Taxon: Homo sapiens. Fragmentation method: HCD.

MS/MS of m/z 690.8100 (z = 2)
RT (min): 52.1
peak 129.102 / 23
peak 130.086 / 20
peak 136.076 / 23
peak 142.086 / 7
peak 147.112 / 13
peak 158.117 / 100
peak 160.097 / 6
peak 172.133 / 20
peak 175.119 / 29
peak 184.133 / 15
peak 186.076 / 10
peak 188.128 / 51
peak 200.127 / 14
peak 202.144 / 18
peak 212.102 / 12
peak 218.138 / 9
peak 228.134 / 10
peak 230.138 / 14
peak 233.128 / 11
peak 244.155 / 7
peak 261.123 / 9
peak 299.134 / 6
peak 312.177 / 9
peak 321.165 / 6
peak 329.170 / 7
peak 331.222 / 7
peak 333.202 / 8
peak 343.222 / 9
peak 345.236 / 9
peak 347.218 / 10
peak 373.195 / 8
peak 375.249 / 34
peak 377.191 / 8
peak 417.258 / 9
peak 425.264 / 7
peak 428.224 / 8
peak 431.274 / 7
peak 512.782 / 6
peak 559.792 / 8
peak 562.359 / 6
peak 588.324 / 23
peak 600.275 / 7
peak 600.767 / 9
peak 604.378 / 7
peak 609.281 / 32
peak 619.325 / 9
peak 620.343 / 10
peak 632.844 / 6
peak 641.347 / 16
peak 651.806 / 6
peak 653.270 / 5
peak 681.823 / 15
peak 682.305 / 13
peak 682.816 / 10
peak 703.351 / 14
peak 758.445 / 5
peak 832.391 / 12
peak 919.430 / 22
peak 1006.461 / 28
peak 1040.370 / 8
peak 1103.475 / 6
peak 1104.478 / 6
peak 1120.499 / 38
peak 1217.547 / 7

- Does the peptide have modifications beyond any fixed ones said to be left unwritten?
  No modifications to list.

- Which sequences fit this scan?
  YPNSSEDYIHR
How sure: 99%

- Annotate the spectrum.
  175.12	y1
312.18	y2
425.26	y3
588.32	y4
703.35	y5
832.39	y6
919.43	y7
1006.46	y8
1120.50	y9
1217.55	y10
609.28	y10(2+)
261.12	b2
1103.48	y9-NH3
600.28	y10-H2O(2+)
600.77	y10-NH3(2+)
233.13	a2
682.31	prec-NH3(2+)
299.13	PNS internal
136.08	Imm-Y
1104.48	y9-NH3 iso1